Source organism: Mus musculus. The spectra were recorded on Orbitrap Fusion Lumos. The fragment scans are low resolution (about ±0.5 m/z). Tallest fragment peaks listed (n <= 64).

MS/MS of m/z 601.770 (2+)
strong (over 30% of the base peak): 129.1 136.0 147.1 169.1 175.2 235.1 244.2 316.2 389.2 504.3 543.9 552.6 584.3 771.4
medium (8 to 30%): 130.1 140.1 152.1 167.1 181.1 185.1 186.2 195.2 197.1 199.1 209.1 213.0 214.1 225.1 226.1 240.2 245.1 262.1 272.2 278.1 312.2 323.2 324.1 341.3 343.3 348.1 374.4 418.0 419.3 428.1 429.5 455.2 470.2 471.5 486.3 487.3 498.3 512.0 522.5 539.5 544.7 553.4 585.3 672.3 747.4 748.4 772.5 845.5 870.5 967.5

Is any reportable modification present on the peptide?
Yes, report phosphorylation on S8.

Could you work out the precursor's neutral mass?
With 1.00728 as the proton mass, (m/z − 1.00728) × 2 = 1201.525 Da.

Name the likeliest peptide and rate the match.
- HPVVAGGS[Phospho]GEGR	firm, 99%

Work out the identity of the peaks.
[(175.2, "y1"), (235.1, "b2"), (316.2, "b3-H2O"), (343.3, "y3-H2O"), (486.3, "b5-H2O"), (504.3, "b5"), (552.6, "precursor-H3PO4(2+)"), (672.3, "y8-H3PO4"), (771.4, "y9-H3PO4"), (772.5, "y9-H3PO4 isotope"), (870.5, "y10-H3PO4"), (967.5, "y11-H3PO4")]

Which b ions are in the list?
b2 and b5.